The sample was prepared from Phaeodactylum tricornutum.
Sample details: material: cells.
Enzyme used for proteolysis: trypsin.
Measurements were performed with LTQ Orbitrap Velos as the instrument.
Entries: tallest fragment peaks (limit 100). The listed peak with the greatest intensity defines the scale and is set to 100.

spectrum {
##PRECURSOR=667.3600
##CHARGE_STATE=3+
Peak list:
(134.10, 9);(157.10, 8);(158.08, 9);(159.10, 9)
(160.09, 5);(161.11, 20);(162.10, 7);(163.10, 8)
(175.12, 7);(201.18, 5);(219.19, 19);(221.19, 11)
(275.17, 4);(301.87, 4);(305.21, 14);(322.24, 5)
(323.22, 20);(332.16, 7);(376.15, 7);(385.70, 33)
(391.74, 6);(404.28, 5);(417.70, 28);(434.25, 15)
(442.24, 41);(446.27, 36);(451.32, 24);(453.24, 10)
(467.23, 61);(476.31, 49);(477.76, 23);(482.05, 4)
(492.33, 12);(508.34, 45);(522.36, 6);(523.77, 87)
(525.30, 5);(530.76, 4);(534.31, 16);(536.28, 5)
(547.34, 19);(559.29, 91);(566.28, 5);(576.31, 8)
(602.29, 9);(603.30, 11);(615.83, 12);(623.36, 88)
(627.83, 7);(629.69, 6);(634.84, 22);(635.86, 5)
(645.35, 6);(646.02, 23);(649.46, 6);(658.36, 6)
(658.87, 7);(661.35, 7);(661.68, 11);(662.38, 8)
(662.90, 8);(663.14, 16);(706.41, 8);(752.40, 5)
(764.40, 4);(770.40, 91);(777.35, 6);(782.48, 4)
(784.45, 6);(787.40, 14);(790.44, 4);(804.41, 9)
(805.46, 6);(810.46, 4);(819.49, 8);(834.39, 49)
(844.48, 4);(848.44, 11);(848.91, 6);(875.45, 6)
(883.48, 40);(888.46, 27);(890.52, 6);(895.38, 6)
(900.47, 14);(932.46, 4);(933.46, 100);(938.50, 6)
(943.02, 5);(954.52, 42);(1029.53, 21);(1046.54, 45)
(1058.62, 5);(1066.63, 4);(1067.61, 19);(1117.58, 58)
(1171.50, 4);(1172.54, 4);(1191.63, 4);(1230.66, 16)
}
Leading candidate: (itraq8)-NDDQGVIALM(ox)DGK(itraq8), 99%
Modified residues: an iTRAQ 8-plex tag on the N-terminus, oxidation on M10 and an iTRAQ 8-plex tag on K13; Theoretical neutral mass: 1999.0506 Da; Precursor error: +3.8 ppm; Explained intensity: 47%; Bonds covered: 8 of 12; Protein match: RNA polymerase II transcription factor B subunit 4 (PHATR_44108, B5Y5D3)
Labelled peaks: internal GV 157.10; tag ion 305.21; internal ALM(ox) 332.16; internal LM(ox)D 376.15; y4++ 385.70; y5++ 442.24; y1 451.32; y6++ 477.76; y2 508.34; y7-H2O++ 525.30; y7++ 534.31; y3 623.36; parent-CH4SO+++ 646.02; parent-H2O+++ 661.35; parent-NH3+++ 661.68; y4-H2O 752.40; y4 770.40; y5-CH4SO 819.49; b5 834.39; y5 883.48; y6-CH4SO 890.52; b6 933.46; y6 954.52; b7 1046.54; y7 1067.61; b8 1117.58; b9 1230.66